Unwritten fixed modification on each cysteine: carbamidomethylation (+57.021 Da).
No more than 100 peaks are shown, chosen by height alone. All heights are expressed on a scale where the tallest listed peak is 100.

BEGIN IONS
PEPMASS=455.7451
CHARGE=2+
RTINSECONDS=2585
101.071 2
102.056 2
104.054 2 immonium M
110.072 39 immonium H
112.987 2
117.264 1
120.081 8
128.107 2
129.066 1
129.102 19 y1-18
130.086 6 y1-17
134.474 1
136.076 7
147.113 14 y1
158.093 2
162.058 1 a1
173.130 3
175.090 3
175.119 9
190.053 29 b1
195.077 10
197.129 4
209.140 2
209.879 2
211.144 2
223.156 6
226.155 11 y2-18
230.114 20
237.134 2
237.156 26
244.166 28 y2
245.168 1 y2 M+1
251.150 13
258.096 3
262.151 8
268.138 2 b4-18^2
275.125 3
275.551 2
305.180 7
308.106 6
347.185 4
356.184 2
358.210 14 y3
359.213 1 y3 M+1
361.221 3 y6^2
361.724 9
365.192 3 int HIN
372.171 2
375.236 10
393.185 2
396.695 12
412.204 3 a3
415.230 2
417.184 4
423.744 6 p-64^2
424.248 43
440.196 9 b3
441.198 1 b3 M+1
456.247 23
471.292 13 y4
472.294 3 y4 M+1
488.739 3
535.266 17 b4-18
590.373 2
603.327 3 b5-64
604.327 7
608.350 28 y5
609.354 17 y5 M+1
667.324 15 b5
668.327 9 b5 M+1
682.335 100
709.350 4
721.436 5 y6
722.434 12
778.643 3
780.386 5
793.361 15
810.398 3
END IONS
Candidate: (+42.01)-M(+15.99)LHINPK
Confidence: 99%
Mods: acetylation on the N-terminus and oxidation on M1; Chemical formula: C40H67N11O11S; Precursor mass error: +1.6 ppm; Explained intensity: 42%; Bonds covered: 6 of 6; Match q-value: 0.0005; Measured neutral mass: 909.476 Da; Order not fixed by the main ion series: none

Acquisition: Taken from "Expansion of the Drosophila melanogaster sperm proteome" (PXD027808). Origin (species): Drosophila melanogaster. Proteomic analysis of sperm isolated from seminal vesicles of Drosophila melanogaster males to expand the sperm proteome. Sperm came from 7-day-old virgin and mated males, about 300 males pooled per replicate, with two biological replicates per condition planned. Recorded for this sample: strain: w1118; material: sperm from seminal vesicles; time: 7 days old; medium: cornmeal medium. Digestion: trypsin. The mass spectrometer used for acquisition was Q Exactive.